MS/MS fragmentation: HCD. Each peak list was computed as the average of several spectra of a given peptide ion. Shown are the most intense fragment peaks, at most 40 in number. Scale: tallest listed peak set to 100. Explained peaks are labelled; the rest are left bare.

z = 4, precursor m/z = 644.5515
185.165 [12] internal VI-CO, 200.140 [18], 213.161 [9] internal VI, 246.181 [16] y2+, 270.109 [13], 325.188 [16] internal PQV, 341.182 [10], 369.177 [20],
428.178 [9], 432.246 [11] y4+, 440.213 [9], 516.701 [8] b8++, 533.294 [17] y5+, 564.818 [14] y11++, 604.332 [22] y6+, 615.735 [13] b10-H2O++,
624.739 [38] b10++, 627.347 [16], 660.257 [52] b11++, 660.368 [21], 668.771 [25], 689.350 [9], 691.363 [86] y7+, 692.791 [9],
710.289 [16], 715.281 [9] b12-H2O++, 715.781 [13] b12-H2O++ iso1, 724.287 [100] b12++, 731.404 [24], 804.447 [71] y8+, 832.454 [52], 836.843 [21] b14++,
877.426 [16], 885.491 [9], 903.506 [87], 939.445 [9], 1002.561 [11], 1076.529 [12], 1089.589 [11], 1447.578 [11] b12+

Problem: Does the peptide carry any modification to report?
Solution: Yes. To be listed: oxidation on M8.

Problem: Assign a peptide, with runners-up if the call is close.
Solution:
  NEHHHETM[Oxidation]SEAQPQVISATGEVK [99%]